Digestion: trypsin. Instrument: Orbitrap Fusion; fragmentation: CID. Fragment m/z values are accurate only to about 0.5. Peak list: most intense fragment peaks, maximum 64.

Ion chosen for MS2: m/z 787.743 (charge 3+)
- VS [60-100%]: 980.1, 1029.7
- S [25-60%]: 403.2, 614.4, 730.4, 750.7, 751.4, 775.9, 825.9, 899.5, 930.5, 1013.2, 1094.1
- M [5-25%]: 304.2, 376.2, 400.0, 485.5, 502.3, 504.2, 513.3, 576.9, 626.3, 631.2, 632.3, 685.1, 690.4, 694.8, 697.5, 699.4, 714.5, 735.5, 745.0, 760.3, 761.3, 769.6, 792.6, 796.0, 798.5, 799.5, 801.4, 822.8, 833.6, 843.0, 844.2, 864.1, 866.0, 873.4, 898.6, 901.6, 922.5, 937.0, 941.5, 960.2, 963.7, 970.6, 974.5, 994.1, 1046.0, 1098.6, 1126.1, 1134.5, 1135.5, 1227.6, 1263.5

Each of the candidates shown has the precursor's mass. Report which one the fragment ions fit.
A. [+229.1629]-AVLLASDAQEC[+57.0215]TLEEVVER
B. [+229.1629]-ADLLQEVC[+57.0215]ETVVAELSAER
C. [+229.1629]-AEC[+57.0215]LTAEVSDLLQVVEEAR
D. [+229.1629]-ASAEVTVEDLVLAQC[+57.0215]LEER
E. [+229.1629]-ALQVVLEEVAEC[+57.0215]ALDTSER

[+229.1629]-AVLLASDAQEC[+57.0215]TLEEVVER, choice A.

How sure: very high
Peak assignments:
| m/z | ion |
|---|---|
| 304.2 | y2 |
| 403.2 | y3 |
| 502.3 | y4 |
| 513.3 | b3 |
| 614.4 | b10^2 |
| 626.3 | b4 |
| 631.2 | y5 |
| 694.8 | b11^2 |
| 697.5 | b5 |
| 745.0 | b12^2 |
| 760.3 | y6 |
| 761.3 | y6 isotope |
| 792.6 | b13-18^2 |
| 801.4 | b13^2 |
| 866.0 | b14^2 |
| 873.4 | y7 |
| 899.5 | b7 |
| 930.5 | b15^2 |
| 970.6 | b8 |
| 974.5 | y8 |
| 980.1 | b16^2 |
| 1029.7 | b17^2 |
| 1094.1 | b18^2 |
| 1098.6 | b9 |
| 1134.5 | y9 |
| 1135.5 | y9 isotope |
| 1227.6 | b10 |
| 1263.5 | y10 |